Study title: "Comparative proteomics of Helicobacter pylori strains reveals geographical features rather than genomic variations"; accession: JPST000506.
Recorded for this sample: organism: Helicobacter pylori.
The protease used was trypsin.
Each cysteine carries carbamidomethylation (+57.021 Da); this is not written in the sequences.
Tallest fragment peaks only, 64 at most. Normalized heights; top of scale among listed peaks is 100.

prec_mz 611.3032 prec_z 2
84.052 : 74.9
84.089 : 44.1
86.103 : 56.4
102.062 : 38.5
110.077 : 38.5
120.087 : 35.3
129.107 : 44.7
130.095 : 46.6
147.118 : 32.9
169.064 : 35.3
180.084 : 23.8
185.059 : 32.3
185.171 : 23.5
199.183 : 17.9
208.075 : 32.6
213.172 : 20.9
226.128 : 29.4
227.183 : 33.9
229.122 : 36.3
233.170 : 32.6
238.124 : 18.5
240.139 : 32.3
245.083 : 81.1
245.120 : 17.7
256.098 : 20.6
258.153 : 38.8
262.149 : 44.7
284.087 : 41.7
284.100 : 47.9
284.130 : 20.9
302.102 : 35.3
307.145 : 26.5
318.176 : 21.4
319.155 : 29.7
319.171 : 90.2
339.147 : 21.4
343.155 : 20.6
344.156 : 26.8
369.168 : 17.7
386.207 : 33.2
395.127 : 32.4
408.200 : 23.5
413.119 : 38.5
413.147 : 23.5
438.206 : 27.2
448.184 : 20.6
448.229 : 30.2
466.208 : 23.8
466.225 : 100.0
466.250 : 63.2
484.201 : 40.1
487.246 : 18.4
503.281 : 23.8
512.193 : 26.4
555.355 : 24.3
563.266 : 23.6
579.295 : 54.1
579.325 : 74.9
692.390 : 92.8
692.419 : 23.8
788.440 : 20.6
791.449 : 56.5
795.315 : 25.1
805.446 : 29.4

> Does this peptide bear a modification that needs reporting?
Modifications to report: none.

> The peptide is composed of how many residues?
The peptide has 11 residues.

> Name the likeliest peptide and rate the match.
EGDEVILFGDK
Chance of being right: 99%
Alternatives: n/a

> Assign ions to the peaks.
- 147.118: y1
- 169.064: b2-H2O
- 245.120: y2-NH3
- 262.149: y2
- 284.087: b3-H2O
- 302.102: b3
- 318.176: internal LFG
- 319.155: y3
- 413.119: b4-H2O
- 448.229: y4-H2O
- 466.225: y4
- 512.193: b5-H2O
- 579.325: y5
- 692.390: y6
- 791.449: y7

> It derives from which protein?
Alanine racemase (alr, O25595, Helicobacter pylori), residues 333 to 343.

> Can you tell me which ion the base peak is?
That's y4 at m/z 466.225, in other words the last 4 residues (FGDK), charge 1+.

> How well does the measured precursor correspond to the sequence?
The error is -0.5 ppm, given a calculated m/z of 611.3035.

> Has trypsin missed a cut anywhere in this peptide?
There are none.